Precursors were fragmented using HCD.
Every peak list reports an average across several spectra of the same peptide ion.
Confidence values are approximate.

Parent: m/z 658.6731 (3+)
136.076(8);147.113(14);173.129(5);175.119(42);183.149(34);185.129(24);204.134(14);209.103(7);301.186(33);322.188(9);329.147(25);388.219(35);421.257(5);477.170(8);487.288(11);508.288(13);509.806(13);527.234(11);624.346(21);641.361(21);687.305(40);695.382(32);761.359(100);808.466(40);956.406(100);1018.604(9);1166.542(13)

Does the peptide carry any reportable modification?
Yes, as follows: carbamidomethylation on C1 and carbamidomethylation on C2.

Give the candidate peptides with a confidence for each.
C(cam)C(cam)RPIPGDPIIAHVSPGK
ID confidence: 99%

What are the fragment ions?
147.113: y(1)
204.134: y(2)
301.186: y(3)
388.219: y(4)
487.288: y(5)
624.346: y(6)
695.382: y(7)
808.466: y(8)
1018.604: y(10)
509.806: y(10)²⁺
477.170: b(3)
687.305: b(5)
956.406: b(8)
527.234: b(9)²⁺
1166.542: b(10)
185.129: int IA
209.103: int AH
322.188: int IAH
421.257: int IAHV

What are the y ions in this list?
y1, y2, y3, y4, y5, y6, y7, y8 and y10.

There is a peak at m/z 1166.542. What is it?
The signal at m/z 1166.542 corresponds to b(10), namely the first 10 residues (CCRPIPGDPI), charge 1+.